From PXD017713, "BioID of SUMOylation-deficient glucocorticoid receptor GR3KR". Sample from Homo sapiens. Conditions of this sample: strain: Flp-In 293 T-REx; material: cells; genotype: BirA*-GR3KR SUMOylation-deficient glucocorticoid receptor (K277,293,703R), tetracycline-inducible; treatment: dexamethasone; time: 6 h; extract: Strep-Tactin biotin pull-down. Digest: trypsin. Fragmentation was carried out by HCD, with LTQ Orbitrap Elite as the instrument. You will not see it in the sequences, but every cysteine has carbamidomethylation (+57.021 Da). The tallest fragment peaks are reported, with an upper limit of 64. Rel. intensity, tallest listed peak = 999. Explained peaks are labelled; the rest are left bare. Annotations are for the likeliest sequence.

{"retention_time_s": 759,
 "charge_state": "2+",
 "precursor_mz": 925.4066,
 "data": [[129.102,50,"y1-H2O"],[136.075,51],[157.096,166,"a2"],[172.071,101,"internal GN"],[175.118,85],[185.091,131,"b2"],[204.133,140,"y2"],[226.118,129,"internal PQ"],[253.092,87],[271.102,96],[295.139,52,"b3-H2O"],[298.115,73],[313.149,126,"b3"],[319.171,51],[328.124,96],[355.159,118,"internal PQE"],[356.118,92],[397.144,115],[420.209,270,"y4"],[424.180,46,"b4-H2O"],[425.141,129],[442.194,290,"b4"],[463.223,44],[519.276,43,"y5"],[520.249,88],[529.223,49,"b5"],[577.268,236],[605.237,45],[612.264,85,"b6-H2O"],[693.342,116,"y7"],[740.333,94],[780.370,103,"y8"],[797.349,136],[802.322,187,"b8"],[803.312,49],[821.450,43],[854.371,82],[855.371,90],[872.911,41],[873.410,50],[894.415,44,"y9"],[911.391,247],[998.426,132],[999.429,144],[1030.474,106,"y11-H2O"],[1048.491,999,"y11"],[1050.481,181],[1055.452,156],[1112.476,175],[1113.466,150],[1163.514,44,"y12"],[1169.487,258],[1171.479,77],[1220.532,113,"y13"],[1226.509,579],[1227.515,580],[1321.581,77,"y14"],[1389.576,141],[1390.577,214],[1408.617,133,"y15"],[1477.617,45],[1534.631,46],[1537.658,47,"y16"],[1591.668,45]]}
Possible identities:
- SPQESTGDPGNSSSVSEGK [firm]
Mods: none; Chemical formula: C72H116N22O35; Calculated mass: 1848.7973 Da; From protein: Zinc finger transcription factor Trps1 (TRPS1, Q9UHF7); Location: 1041-1059; Protein's organism: Homo sapiens; Order not shown by the fragments: S1-P2, P9-G10, S16-E17, G18-K19